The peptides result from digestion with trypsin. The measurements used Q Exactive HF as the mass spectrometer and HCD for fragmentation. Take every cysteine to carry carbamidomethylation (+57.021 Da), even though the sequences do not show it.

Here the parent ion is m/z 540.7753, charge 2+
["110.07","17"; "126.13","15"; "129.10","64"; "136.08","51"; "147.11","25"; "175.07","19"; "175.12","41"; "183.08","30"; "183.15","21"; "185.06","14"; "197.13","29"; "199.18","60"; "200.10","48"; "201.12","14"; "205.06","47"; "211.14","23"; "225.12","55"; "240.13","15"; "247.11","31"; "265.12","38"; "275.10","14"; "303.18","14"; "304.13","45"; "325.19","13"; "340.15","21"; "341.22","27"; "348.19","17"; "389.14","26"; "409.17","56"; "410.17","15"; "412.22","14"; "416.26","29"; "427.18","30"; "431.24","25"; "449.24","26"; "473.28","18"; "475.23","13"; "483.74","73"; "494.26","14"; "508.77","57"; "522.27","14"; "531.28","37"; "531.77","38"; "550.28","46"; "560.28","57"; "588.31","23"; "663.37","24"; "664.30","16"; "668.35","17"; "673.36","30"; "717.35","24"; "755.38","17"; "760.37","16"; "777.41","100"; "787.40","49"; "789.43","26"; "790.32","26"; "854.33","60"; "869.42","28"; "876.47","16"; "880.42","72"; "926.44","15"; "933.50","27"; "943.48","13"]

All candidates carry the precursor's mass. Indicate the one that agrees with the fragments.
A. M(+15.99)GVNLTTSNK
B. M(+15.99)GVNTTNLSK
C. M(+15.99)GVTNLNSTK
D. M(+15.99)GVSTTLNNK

Candidate A, M(+15.99)GVNLTTSNK.

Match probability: 0.90
Annotated peaks: 777.41 -> y7; 129.10 -> y1-18; 508.77 -> precursor-64^2+; 205.06 -> b2; 550.28 -> y5; 304.13 -> b3; 933.50 -> y9; 449.24 -> y4; 147.11 -> y1; 663.37 -> y6; 348.19 -> y3; 876.47 -> y8; 240.13 -> b3-64
Probably co-isolated: AQYEDIANR/2 at m/z 540.26, with 175.12 -> y1; 200.10 -> b2; 473.28 -> y4; 588.31 -> y5; 717.35 -> y6; 880.42 -> y7